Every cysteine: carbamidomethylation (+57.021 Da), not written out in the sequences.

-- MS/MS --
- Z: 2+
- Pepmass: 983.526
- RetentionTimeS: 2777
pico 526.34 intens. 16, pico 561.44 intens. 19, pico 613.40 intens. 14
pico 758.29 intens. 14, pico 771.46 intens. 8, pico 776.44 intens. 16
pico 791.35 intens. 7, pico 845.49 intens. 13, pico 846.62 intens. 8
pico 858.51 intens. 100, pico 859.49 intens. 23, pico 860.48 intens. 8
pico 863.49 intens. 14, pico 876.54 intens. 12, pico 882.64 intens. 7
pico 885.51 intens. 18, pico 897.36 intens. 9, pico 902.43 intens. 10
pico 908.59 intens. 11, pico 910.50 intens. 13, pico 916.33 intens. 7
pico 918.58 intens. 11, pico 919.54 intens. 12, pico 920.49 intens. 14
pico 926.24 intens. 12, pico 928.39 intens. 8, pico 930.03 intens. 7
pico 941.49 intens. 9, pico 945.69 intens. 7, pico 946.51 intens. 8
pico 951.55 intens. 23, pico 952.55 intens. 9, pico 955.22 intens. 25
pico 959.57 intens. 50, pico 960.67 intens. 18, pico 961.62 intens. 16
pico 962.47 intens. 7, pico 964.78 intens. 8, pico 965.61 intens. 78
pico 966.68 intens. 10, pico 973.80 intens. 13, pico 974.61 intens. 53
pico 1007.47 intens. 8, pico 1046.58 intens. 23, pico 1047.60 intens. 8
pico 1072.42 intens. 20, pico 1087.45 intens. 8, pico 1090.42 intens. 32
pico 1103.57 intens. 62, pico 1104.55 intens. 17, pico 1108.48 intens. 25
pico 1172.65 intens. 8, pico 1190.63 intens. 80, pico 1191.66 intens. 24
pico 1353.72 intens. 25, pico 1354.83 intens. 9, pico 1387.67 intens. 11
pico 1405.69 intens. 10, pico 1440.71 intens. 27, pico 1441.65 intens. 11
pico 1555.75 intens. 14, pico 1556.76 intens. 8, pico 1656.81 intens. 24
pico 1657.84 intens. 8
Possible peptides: {"PVITDSYSGSTPSITSLIK": "confident, 99%"}
Mods: none
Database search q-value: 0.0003
Termini: one end was not made by the enzyme
Order taken from the database: P1-V2, P12-I14, T15-K19
Fragment ions: 561.44 -> y5; 858.51 -> y8 +PSI; 959.57 -> y9 +T; 1046.58 -> y10 +S; 1103.57 -> y11 +G; 1190.63 -> y12 +S; 1353.72 -> y13 +Y; 1440.71 -> y14 +S; 1555.75 -> y15 +D; 1656.81 -> y16 +T; 885.51 -> y17++ +I; 526.34 -> b5; 613.40 -> b6 +S; 776.44 -> b7 +Y; 863.49 -> b8 +S; 920.49 -> b9 +G; 1007.47 -> b10 +S; 1108.48 -> b11 +T; 1405.69 -> b14 +PSI; 1172.65 -> y12-H2O; 758.29 -> b7-H2O; 902.43 -> b9-H2O; 1090.42 -> b11-H2O; 1387.67 -> b14-H2O; 974.61 -> precursor-H2O++; 859.49 -> y8 M+1; 960.67 -> y9 M+1; 1047.60 -> y10 M+1; 1104.55 -> y11 M+1; 1191.66 -> y12 M+1; 1354.83 -> y13 M+1; 1441.65 -> y14 M+1; 1556.76 -> y15 M+1; 1657.84 -> y16 M+1

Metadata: The sample: run type: standard; material: synthetic tryptic peptide pool. The measurements used Orbitrap Fusion ETD as the mass spectrometer and CID for fragmentation. Expect fragment mass errors of up to 0.5 m/z. Sample: chemically synthesised peptides.